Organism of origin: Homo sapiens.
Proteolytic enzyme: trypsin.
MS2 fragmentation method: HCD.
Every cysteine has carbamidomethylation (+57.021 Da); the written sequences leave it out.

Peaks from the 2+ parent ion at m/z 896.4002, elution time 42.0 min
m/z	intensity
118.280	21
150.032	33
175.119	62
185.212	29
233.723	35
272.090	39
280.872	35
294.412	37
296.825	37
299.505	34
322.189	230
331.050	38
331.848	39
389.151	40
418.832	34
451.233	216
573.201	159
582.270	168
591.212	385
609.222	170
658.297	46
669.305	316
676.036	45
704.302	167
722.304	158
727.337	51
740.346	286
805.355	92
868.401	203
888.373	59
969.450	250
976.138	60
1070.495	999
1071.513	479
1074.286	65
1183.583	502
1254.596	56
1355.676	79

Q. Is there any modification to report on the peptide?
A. Yes, it has oxidation on M4.

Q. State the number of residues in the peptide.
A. The peptide has 16 residues.

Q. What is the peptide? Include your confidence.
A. DSSM(+15.99)TAITTQASMEFR
Assignment confidence: 99%

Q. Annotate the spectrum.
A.
175.119,y(1)
322.189,y(2)
451.233,y(3)
582.270,y(4)
669.305,y(5)
740.346,y(6)
868.401,y(7)
969.450,y(8)
1070.495,y(9)
1183.583,y(10)
1355.676,y(12)
609.222,b(6)
722.304,b(7)
272.090,b(3)-H2O
591.212,b(6)-H2O
704.302,b(7)-H2O

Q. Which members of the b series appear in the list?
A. b6 and b7.

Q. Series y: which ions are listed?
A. y1, y2, y3, y4, y5, y6, y7, y8, y9, y10 and y12.